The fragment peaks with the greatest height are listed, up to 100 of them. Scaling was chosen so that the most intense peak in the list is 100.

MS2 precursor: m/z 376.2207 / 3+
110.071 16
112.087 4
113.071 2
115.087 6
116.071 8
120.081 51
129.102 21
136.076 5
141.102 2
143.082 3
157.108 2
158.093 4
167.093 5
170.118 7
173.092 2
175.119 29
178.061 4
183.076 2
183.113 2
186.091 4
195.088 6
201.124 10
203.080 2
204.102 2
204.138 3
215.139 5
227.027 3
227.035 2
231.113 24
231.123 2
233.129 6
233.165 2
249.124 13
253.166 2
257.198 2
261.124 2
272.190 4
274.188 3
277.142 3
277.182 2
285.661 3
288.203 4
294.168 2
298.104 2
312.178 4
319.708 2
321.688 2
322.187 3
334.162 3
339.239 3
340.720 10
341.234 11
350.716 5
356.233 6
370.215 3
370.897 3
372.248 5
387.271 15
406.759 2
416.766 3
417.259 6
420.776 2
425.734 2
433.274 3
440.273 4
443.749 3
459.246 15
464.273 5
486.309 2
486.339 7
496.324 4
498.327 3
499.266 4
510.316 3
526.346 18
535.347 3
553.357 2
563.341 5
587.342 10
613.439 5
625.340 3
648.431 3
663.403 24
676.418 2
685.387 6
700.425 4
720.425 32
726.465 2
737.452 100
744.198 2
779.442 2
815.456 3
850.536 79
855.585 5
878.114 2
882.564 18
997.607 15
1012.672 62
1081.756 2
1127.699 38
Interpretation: EFLGHRIVR (prob. 0.99)
Modified residues: none
Elemental formula: C51H83N17O12
Mass error: -0.4 ppm
Cleavages seen: 8 of 8
From protein: Zinc finger protein 292 (ZNF292, O60281)
Residues: 550-558
Organism: Homo sapiens
Matched peaks:
737.452  y6
850.536  y7
120.081  imm(F)
720.425  y6-NH3
175.119  y1
663.403  y5-NH3
526.346  y4-NH3
110.071  imm(H)
387.271  y3
997.607  y8
249.124  a2
340.720  y5^2
195.088  int(GH)
417.259  y7-NH3^2
464.273  int(LGHR)
167.093  int(GH-CO)
272.190  y4^2
112.087  imm(R-NH3)
158.093  y1-NH3
274.188  y2
370.215  parent-H2O^3
157.108  y1-H2O
294.168  int(HR)
Further peaks fit a co-eluting peptide: LEADLKHRF/3 at m/z 376.88, with y2 322.187, y3 459.246, y4 587.342, y5 700.425, y6 815.456

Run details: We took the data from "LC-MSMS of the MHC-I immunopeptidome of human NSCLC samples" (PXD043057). Source species: Homo sapiens. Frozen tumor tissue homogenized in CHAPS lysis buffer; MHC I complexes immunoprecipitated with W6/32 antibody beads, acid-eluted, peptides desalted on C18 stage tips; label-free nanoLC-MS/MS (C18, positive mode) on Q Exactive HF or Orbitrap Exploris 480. Sample details: material: lung tumor tissue; clinical group: non-small cell lung carcinoma; extract: MHC class I immunoprecipitation (W6/32), eluted peptides. The workflow contained no protease digestion step.